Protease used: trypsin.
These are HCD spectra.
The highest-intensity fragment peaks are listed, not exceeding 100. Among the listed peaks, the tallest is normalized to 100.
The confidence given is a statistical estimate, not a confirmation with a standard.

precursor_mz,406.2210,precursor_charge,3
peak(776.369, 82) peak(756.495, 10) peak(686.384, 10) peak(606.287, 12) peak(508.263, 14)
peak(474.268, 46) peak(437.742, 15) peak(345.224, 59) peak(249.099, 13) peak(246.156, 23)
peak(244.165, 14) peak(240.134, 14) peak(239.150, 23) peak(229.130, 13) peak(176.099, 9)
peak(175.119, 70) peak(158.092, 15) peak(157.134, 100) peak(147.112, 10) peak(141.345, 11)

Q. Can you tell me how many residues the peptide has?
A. Peptide length = 11 residues.

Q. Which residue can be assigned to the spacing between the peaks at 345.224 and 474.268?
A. They sit 129.044 apart, and that matches glutamate (E) (residue mass 129.043).

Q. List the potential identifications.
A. AIQKGNMEVAR
Reliability: firm, 99%
Competing matches: none

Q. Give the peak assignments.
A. 175.119: y1 | 246.156: y2 | 345.224: y3 | 474.268: y4 | 776.369: y7 | 158.092: y1-NH3 | 229.130: y2-NH3 | 157.134: a2

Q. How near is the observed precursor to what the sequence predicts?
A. Calculation gives m/z 406.2204, hence an error of +1.5 ppm.

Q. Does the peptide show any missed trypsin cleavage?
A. Yes, 1: after K4.

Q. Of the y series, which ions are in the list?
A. y1, y2, y3, y4 and y7.